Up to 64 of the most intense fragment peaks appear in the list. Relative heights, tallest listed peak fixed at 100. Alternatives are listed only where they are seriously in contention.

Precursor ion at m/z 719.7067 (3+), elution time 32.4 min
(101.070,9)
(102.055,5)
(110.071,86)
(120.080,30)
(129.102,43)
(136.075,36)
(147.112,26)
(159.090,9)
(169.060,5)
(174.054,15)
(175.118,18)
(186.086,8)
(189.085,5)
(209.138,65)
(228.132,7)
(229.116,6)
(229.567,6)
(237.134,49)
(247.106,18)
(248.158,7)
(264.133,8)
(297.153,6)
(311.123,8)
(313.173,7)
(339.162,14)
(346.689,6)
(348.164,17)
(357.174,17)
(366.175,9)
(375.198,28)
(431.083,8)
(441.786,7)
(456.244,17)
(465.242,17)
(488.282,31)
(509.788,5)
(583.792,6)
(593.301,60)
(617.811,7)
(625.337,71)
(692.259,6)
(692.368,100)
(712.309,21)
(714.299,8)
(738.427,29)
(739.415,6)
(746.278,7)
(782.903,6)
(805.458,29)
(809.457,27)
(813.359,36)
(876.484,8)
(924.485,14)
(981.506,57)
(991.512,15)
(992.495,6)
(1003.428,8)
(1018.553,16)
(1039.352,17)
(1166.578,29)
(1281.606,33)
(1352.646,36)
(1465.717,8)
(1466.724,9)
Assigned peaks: {"y1 +R": 175.12, "y3 +AE": 375.20, "y4 +L": 488.28, "y5 +H": 625.34, "y5++": 313.17, "y6 +I": 738.43, "y7 +A": 809.46, "y8 +N(deam)": 924.49, "y9 +G": 981.51, "y11 +GQ": 1166.58, "y11++": 583.79, "y12 +D": 1281.61, "y13 +A": 1352.65, "y14 +I": 1465.72, "y15++ +V": 782.90, "b2 +HV": 237.13, "b3 +E": 366.18, "b4 +V": 465.24, "b5 +Q": 593.30, "b5++": 297.15, "b6 +V": 692.37, "b6++": 346.69, "b7 +I": 805.46, "b8 +A": 876.48, "b9 +D": 991.51, "b3-H2O": 348.16, "a2": 209.14, "int GQ": 186.09, "int VQ": 228.13, "int VE": 229.12, "int EVQ-H2O": 339.16, "int EVQ": 357.17, "int VEVQ": 456.24, "Q immonium": 101.07, "E immonium": 102.06, "H immonium": 110.07, "y14 M+1": 1466.72}
Plausible peptides:
  HVEVQVIADGQGN(deam)AIHLAER | firm
Elemental formula: C92H149N29O31
Calculated monoisotopic mass: 2156.0974 Da
Cleavages seen: 16 of 19
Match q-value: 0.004

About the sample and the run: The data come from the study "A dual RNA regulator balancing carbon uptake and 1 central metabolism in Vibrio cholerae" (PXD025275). The sample analysed here came from Vibrio cholerae O1 biovar El Tor str. N16961. Recorded for this sample: material: cell lysate immunoprecipitate; genotype: wild type with SPA-tagged vcdP over-expression plasmid; treatment: anti-FLAG pull-down; medium: LB; time: mid-log phase. Protein digestion was performed with trypsin. Note that the data were acquired on Q Exactive Plus with HCD fragmentation.